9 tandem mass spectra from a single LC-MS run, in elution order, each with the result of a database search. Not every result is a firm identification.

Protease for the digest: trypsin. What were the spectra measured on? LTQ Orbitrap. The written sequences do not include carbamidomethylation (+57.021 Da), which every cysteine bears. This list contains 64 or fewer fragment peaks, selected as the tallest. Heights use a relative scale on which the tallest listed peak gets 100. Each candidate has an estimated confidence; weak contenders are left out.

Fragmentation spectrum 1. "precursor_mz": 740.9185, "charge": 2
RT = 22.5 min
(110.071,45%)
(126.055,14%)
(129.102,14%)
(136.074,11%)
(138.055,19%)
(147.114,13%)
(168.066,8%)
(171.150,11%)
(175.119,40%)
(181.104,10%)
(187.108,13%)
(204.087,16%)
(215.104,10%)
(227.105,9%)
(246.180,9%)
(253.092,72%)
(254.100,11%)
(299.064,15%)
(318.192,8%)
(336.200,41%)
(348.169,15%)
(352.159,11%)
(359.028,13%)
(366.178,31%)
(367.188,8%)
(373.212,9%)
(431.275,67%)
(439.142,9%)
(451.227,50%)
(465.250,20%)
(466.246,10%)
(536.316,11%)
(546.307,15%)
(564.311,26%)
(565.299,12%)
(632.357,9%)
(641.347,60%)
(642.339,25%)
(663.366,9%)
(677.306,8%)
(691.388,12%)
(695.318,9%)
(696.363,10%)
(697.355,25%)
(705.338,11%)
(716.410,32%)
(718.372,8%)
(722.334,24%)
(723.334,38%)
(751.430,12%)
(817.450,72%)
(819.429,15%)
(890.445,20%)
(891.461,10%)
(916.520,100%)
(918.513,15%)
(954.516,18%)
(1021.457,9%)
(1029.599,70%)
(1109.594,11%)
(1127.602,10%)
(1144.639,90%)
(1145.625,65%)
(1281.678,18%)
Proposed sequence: VVHDIVTGIDAGKR with an M+1 precursor (confidence 0.99)
Modifications: none | Intensity explained: 58%
Assignments: 916.520 is y9 | 1144.639 is y11 | 817.450 is y8 | 253.092 is internal HD | 1029.599 is y10 | 431.275 is y4 | 641.347 is y12^2 | 451.227 is b4 | 110.071 is imm(H) | 336.200 is b3 | 175.119 is y1 | 716.410 is y7 | 366.178 is internal HDI | 564.311 is b5 | 1281.678 is y12 | 546.307 is y5 | 536.316 is a5 | 171.150 is a2 | 352.159 is internal VHD | 1127.602 is y11-NH3 | 318.192 is b3-H2O

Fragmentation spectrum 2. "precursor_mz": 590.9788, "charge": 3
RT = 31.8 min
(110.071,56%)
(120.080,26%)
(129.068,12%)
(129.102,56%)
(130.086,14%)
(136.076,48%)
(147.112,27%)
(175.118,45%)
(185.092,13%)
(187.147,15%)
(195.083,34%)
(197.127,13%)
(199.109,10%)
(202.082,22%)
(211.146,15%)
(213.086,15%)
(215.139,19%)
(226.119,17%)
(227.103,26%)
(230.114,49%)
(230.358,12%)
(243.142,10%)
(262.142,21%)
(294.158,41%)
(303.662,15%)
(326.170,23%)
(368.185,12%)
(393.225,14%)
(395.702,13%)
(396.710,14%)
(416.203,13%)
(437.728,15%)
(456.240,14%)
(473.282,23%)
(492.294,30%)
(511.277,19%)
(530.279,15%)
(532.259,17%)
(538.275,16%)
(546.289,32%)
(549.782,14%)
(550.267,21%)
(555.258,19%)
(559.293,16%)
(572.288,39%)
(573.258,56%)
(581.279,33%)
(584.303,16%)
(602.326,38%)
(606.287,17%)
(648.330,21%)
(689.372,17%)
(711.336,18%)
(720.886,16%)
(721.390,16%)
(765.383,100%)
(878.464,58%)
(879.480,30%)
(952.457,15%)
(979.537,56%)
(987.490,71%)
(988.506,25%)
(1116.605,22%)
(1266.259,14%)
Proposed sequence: VGHVM(+15.99)LHTLYEQGIR with an M+2 precursor (confidence 0.98)
Modifications: oxidation on M5 | Intensity explained: 35%
Assignments: 765.383 is y6 | 878.464 is y7 | 129.102 is a2 | 979.537 is y8 | 110.071 is imm(H) | 136.076 is imm(Y) | 175.118 is y1 | 294.158 is b3 | 602.326 is y5 | 473.282 is y4 | 584.303 is b10^2 | 549.782 is y9-H2O^2 | 393.225 is b4 | 395.702 is b7^2

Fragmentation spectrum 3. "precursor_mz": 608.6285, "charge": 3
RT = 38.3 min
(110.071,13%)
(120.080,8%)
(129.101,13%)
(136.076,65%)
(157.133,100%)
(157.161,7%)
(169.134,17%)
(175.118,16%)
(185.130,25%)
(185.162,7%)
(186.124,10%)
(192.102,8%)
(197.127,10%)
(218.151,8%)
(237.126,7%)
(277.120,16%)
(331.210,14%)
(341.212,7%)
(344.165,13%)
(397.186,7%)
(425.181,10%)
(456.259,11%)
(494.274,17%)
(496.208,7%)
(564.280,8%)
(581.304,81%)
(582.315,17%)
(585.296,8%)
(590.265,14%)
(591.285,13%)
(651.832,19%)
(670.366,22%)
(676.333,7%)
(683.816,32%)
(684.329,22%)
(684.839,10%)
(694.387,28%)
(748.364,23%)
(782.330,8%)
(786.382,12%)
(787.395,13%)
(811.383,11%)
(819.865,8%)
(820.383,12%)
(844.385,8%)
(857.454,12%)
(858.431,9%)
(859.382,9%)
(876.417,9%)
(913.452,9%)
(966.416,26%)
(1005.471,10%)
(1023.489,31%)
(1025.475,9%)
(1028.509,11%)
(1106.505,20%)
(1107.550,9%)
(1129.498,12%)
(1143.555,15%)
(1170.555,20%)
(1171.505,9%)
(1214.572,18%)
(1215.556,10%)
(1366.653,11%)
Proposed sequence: AITEGHADGNYISYGVR with an M+1 precursor (confidence 0.99)
Modifications: none | Intensity explained: 48%
Assignments: 157.133 is a2 | 581.304 is y5 | 136.076 is imm(Y) | 694.387 is y6 | 966.416 is b10 | 185.130 is b2 | 1214.572 is y11 | 494.274 is y4 | 175.118 is y1 | 1143.555 is y10 | 331.210 is y3 | 110.071 is imm(H) | 591.285 is b6-H2O | 1129.498 is b11 | 857.454 is y7 | 1028.509 is y9 | 425.181 is internal TEGH | 876.417 is y16^2 | 564.280 is y5-NH3 | 819.865 is y15^2 | 676.333 is y12^2

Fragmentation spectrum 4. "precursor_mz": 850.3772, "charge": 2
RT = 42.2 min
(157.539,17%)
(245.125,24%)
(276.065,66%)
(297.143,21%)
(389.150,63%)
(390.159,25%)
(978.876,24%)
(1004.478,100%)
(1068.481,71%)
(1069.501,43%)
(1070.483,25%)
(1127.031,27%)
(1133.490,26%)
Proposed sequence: CDILEPATM(+15.99)QGYER with an M+1 precursor (confidence 0.60)
Assignments: 1004.478 is y9-CH4SO | 1068.481 is y9 | 276.065 is b2 | 389.150 is b3

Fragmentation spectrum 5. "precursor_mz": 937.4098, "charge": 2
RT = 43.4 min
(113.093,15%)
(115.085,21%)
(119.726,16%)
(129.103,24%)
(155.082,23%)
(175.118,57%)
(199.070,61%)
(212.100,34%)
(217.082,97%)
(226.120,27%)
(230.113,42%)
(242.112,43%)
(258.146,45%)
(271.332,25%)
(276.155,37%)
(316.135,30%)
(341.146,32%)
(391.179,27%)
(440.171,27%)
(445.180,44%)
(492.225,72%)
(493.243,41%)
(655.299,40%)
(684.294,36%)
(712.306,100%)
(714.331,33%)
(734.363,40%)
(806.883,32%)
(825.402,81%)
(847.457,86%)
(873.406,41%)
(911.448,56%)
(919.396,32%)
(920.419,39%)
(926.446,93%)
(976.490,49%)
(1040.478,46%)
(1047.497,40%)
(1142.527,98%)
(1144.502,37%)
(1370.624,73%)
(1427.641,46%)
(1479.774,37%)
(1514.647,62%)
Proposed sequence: AASESGPMSETLGYTDEK with an M+1 precursor (confidence 0.99)
Modifications: none | Intensity explained: 60%
Assignments: 712.306 is y6 | 1142.527 is y10 | 217.082 is internal SE | 926.446 is y8 | 825.402 is y7 | 1370.624 is y12 | 492.225 is y4 | 1514.647 is y14 | 199.070 is internal SE-H2O | 1427.641 is y13 | 258.146 is y2-H2O | 242.112 is internal SGP | 230.113 is b3 | 655.299 is y5 | 276.155 is y2 | 212.100 is b3-H2O | 714.331 is y13^2 | 341.146 is b4-H2O | 316.135 is internal PMS | 391.179 is y3 | 129.103 is y1-H2O | 155.082 is internal GP | 115.085 is a2

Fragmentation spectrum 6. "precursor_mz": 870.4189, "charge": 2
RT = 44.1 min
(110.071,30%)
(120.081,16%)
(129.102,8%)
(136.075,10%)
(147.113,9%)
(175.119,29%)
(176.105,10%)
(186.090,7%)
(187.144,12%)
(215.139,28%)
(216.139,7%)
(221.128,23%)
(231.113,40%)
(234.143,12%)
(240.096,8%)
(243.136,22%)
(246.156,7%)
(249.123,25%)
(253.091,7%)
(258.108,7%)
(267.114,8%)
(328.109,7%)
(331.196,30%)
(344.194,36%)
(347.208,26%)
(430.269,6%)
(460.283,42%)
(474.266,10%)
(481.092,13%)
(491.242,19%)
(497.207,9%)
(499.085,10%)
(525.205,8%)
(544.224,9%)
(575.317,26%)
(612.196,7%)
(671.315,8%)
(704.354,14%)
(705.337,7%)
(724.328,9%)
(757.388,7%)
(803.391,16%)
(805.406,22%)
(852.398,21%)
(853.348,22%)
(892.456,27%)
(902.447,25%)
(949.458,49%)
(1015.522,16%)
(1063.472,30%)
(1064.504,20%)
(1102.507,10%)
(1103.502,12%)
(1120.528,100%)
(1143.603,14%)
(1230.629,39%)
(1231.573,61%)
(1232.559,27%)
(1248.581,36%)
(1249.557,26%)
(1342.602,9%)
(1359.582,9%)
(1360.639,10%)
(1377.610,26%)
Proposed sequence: FTLEQGNGSTEDITAR with an M+1 precursor (confidence 0.99)
Modifications: none | Intensity explained: 55%
Assignments: 1120.528 is y11 | 1231.573 is y12-NH3 | 949.458 is y9 | 460.283 is y4 | 231.113 is b2-H2O | 1248.581 is y12 | 344.194 is b3-H2O | 175.119 is y1 | 215.139 is internal TL | 347.208 is y3 | 575.317 is y5 | 1377.610 is y13 | 249.123 is b2 | 221.128 is a2 | 243.136 is internal LE | 805.406 is y7 | 491.242 is b4 | 120.081 is imm(F) | 704.354 is y6 | 187.144 is internal TL-CO | 1103.502 is y11-NH3 | 1102.507 is y11-H2O | 240.096 is internal EQ-H2O | 258.108 is internal EQ | 246.156 is y2

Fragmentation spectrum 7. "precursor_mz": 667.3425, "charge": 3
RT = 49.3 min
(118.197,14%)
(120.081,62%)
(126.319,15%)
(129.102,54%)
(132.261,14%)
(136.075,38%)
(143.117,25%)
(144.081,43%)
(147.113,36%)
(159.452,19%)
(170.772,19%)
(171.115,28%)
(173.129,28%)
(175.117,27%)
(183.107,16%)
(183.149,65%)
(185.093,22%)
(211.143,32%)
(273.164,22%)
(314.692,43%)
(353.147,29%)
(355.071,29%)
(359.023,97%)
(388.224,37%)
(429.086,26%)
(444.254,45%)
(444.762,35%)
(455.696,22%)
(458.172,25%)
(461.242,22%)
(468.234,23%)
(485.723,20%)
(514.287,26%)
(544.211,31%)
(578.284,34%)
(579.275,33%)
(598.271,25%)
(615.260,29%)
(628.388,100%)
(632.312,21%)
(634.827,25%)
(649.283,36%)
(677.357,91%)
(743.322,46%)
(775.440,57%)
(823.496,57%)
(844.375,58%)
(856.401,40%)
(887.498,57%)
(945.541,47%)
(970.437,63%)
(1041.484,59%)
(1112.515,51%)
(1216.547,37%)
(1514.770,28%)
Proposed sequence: DSFGHAQLGGAAPIVANM(+15.99)VK with an M+1 precursor (confidence 0.90)
Modifications: oxidation on M18 | Intensity explained: 33%
Assignments: 677.357 is y6 | 970.437 is b10 | 120.081 is imm(F) | 1041.484 is b11 | 887.498 is y8 | 129.102 is y1-H2O | 1112.515 is b12 | 743.322 is b7 | 444.254 is y8^2 | 856.401 is b8 | 147.113 is y1 | 544.211 is b5 | 615.260 is b6 | 485.723 is b10^2

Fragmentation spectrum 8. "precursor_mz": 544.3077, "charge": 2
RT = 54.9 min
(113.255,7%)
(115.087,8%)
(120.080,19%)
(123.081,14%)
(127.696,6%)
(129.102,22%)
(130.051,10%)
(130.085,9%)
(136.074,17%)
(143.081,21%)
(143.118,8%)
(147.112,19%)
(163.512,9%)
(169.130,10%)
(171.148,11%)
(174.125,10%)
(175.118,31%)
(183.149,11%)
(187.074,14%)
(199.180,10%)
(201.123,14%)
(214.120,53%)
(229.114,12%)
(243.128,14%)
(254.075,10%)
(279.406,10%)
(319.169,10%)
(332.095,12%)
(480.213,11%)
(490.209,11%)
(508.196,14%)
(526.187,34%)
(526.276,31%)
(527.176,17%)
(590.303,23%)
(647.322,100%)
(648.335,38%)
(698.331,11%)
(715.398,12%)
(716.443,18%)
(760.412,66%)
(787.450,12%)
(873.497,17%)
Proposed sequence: AAALLGWAASR with an M+1 precursor (confidence 0.99)
Modifications: none | Intensity explained: 39%
Assignments: 647.322 is y6 | 760.412 is y7 | 214.120 is b3 | 175.118 is y1 | 590.303 is y5 | 143.081 is b2 | 873.497 is y8 | 115.087 is a2

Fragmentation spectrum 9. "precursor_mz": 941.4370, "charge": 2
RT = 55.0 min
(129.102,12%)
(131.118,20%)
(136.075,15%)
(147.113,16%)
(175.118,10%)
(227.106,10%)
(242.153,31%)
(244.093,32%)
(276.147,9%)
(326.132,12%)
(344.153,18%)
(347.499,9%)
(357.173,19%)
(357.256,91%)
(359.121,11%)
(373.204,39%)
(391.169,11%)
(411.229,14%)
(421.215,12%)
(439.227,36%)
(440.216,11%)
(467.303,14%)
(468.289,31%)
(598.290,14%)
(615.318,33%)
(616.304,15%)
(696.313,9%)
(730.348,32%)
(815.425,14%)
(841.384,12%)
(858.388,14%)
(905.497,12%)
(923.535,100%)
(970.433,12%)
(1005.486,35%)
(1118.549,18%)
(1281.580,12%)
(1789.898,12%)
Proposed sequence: IQDAGDYLFQDQNPEK with an M+1 precursor (confidence 0.99)
Modifications: none | Intensity explained: 40%
Assignments: 373.204 is y3 | 1005.486 is b9-H2O | 615.318 is y5 | 244.093 is internal DAG | 730.348 is y6 | 242.153 is b2 | 357.173 is b3 | 1118.549 is y9 | 147.113 is y1 | 136.075 is imm(Y) | 858.388 is y7 | 598.290 is y5-NH3 | 841.384 is y7-NH3 | 129.102 is y1-H2O | 359.121 is internal DAGD